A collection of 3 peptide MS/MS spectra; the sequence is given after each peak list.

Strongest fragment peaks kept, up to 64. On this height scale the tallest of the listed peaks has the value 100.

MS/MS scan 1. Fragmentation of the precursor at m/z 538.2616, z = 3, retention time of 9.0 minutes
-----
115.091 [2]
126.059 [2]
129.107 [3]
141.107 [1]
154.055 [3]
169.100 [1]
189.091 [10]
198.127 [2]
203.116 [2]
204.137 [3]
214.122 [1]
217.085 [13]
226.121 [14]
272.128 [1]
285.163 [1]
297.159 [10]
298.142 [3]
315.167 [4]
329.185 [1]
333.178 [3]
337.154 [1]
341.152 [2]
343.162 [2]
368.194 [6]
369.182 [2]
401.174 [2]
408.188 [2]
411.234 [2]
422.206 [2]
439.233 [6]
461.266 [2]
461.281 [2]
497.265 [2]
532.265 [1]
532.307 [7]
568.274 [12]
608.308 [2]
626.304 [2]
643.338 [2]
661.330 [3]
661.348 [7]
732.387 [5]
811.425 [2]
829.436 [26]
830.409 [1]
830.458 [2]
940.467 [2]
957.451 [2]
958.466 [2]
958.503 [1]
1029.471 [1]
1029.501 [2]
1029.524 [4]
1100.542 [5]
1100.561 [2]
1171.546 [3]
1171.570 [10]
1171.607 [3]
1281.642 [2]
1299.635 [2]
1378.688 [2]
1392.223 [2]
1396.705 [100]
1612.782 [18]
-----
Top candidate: SEPQAAAEPAEAKEGK (99%)
Elemental formula: C67H109N19O27
Assignments:
-----
115.091 [2] = unknown
126.059 [2] = unknown
129.107 [3] = unknown
141.107 [1] = unknown
154.055 [3] = unknown
169.100 [1] = internal PA
189.091 [10] = a2
198.127 [2] = internal PQ-CO
203.116 [2] = unknown
204.137 [3] = y2
214.122 [1] = internal AAA
217.085 [13] = b2
226.121 [14] = internal PQ
272.128 [1] = internal AAE
285.163 [1] = unknown
297.159 [10] = internal PQA
298.142 [3] = internal AEP
315.167 [4] = y3-H2O
329.185 [1] = internal EAK
333.178 [3] = y3
337.154 [1] = unknown
341.152 [2] = unknown
343.162 [2] = internal AAAE
368.194 [6] = internal PQAA
369.182 [2] = internal AAEP
401.174 [2] = unknown
408.188 [2] = unknown
411.234 [2] = unknown
422.206 [2] = unknown
439.233 [6] = internal PQAAA
461.266 [2] = y4
461.281 [2] = unknown
497.265 [2] = internal PAEAK
532.265 [1] = p-H2O³⁺
532.307 [7] = y5
568.274 [12] = internal PQAAAE
608.308 [2] = unknown
626.304 [2] = internal PAEAKE
643.338 [2] = y6-H2O
661.330 [3] = unknown
661.348 [7] = y6
732.387 [5] = y7
811.425 [2] = y8-H2O
829.436 [26] = y8
830.409 [1] = unknown
830.458 [2] = unknown
940.467 [2] = y9-H2O
957.451 [2] = unknown
958.466 [2] = y9
958.503 [1] = unknown
1029.471 [1] = unknown
1029.501 [2] = unknown
1029.524 [4] = y10
1100.542 [5] = unknown
1100.561 [2] = y11
1171.546 [3] = unknown
1171.570 [10] = unknown
1171.607 [3] = y12
1281.642 [2] = y13-H2O
1299.635 [2] = y13
1378.688 [2] = y14-H2O
1392.223 [2] = unknown
1396.705 [100] = y14
1612.782 [18] = p
-----

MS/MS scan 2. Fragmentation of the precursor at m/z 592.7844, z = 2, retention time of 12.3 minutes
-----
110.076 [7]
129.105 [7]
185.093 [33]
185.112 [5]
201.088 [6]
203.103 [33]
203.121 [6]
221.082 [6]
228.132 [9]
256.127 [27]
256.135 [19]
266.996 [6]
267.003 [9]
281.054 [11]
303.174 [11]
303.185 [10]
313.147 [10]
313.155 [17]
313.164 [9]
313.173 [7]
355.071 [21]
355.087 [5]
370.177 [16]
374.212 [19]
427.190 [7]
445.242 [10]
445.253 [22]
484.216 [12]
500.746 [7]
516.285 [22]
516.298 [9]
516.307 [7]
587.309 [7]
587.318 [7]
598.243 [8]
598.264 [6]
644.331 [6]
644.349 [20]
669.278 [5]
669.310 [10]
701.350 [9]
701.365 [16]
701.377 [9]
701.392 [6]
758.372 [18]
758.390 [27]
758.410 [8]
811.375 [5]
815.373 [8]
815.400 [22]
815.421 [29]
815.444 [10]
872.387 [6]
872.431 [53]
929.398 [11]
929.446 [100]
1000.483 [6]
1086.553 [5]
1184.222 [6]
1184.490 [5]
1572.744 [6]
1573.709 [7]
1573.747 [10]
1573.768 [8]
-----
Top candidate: [Acetyl]-AAAGGGGGGAAAAGRA (90%)
Elemental formula: C46H77N19O18
Assignments:
-----
110.076 [7] = unknown
129.105 [7] = unknown
185.093 [33] = b2
185.112 [5] = unknown
201.088 [6] = unknown
203.103 [33] = unknown
203.121 [6] = unknown
221.082 [6] = unknown
228.132 [9] = a3
256.127 [27] = b3
256.135 [19] = unknown
266.996 [6] = unknown
267.003 [9] = unknown
281.054 [11] = unknown
303.174 [11] = y3
303.185 [10] = unknown
313.147 [10] = b4
313.155 [17] = unknown
313.164 [9] = unknown
313.173 [7] = unknown
355.071 [21] = unknown
355.087 [5] = unknown
370.177 [16] = b5
374.212 [19] = y4
427.190 [7] = b6
445.242 [10] = unknown
445.253 [22] = y5
484.216 [12] = b7
500.746 [7] = y14²⁺
516.285 [22] = y6
516.298 [9] = unknown
516.307 [7] = unknown
587.309 [7] = unknown
587.318 [7] = y7
598.243 [8] = unknown
598.264 [6] = b9
644.331 [6] = unknown
644.349 [20] = y8
669.278 [5] = unknown
669.310 [10] = b10
701.350 [9] = unknown
701.365 [16] = y9
701.377 [9] = unknown
701.392 [6] = unknown
758.372 [18] = unknown
758.390 [27] = y10
758.410 [8] = unknown
811.375 [5] = b12
815.373 [8] = unknown
815.400 [22] = unknown
815.421 [29] = y11
815.444 [10] = unknown
872.387 [6] = unknown
872.431 [53] = y12
929.398 [11] = unknown
929.446 [100] = y13
1000.483 [6] = y14
1086.553 [5] = unknown
1184.222 [6] = unknown
1184.490 [5] = unknown
1572.744 [6] = unknown
1573.709 [7] = unknown
1573.747 [10] = unknown
1573.768 [8] = unknown
-----

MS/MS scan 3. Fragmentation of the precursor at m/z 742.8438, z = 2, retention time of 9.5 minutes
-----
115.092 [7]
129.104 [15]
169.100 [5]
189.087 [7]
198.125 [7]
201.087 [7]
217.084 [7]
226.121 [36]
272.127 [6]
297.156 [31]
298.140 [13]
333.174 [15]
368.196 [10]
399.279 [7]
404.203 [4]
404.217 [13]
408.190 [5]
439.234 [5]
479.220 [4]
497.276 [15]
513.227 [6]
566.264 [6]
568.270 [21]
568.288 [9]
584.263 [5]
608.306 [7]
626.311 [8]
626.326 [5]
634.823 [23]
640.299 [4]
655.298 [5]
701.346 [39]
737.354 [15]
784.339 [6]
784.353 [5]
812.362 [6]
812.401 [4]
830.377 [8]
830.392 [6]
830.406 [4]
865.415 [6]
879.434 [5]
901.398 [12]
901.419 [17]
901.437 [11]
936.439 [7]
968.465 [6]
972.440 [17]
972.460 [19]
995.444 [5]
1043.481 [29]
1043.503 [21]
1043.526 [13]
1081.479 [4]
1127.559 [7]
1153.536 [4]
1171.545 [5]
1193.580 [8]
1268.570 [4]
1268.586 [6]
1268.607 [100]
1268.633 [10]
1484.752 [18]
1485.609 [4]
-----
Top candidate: SEPQAAAEPAEAKEG (99%)
Elemental formula: C61H97N17O26
Assignments:
-----
115.092 [7] = unknown
129.104 [15] = unknown
169.100 [5] = internal PA
189.087 [7] = a2
198.125 [7] = internal PQ-CO
201.087 [7] = internal AE
217.084 [7] = b2
226.121 [36] = internal PQ
272.127 [6] = internal AAE
297.156 [31] = internal PQA
298.140 [13] = internal AEP
333.174 [15] = y3
368.196 [10] = internal PQAA
399.279 [7] = unknown
404.203 [4] = unknown
404.217 [13] = y4
408.190 [5] = unknown
439.234 [5] = internal PQAAA
479.220 [4] = unknown
497.276 [15] = internal PAEAK
513.227 [6] = b5
566.264 [6] = b6-H2O
568.270 [21] = internal PQAAAE
568.288 [9] = unknown
584.263 [5] = b6
608.306 [7] = unknown
626.311 [8] = y13-NH3²⁺
626.326 [5] = unknown
634.823 [23] = y13²⁺
640.299 [4] = unknown
655.298 [5] = b7
701.346 [39] = y7
737.354 [15] = unknown
784.339 [6] = unknown
784.353 [5] = b8
812.362 [6] = y8-H2O
812.401 [4] = unknown
830.377 [8] = unknown
830.392 [6] = y8
830.406 [4] = unknown
865.415 [6] = unknown
879.434 [5] = unknown
901.398 [12] = unknown
901.419 [17] = y9
901.437 [11] = unknown
936.439 [7] = unknown
968.465 [6] = unknown
972.440 [17] = unknown
972.460 [19] = y10
995.444 [5] = unknown
1043.481 [29] = unknown
1043.503 [21] = y11
1043.526 [13] = unknown
1081.479 [4] = b11
1127.559 [7] = unknown
1153.536 [4] = y12-H2O
1171.545 [5] = y12
1193.580 [8] = unknown
1268.570 [4] = unknown
1268.586 [6] = unknown
1268.607 [100] = y13
1268.633 [10] = unknown
1484.752 [18] = unknown
1485.609 [4] = unknown
-----

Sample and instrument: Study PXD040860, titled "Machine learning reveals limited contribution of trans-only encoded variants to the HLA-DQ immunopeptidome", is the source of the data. The origin of the sample is Homo sapiens. Digestion: none; peptides measured without protease treatment. The spectra were recorded on TripleTOF 5600.